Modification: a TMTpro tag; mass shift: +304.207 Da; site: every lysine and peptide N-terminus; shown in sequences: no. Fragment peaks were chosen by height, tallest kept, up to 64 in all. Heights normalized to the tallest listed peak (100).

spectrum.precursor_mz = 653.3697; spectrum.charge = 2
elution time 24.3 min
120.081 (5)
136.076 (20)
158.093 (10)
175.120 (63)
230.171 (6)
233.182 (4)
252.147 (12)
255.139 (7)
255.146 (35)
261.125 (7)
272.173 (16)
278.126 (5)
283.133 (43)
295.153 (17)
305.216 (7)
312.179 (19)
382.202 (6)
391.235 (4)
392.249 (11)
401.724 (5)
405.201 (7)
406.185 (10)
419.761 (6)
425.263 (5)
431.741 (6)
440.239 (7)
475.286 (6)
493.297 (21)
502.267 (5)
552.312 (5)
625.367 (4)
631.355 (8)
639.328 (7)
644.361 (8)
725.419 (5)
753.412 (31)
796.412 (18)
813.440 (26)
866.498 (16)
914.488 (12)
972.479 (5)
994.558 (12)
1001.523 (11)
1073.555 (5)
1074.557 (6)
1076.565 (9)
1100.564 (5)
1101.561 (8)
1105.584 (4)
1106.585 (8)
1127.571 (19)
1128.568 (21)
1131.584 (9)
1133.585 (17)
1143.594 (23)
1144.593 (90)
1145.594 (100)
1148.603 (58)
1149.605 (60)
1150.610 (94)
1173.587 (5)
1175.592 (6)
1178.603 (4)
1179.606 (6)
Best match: STPYLQHR - 99%
Chemical formula: C52[13C]7H93N15[15N]2O16
Mass error: +6.6 ppm
Matched intensity: 29%
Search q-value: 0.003
Residues the ladder does not order: P3-Y4
Assigned peaks:
y1: 175.12
b4: 753.41
y6: 813.44
b2: 493.30
immonium Y: 136.08
y2: 312.18
y6-NH3: 796.41
y2-NH3: 295.15
b5: 866.50
y7: 914.49
b6: 994.56
b1: 392.25
y1-NH3: 158.09
parent-H2O^2: 644.36
tag ion: 305.22
y3: 440.24
internal PYLQH: 639.33
b2-H2O: 475.29
internal PYLQ: 502.27
a4: 725.42

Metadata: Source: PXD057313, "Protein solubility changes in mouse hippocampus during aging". This sample is of Mus musculus origin. Conditions of this sample: run type: fraction series; material: hippocampus; fraction: 40. The protease here was trypsin. Instrument: Orbitrap Exploris 480 (fragmentation by HCD).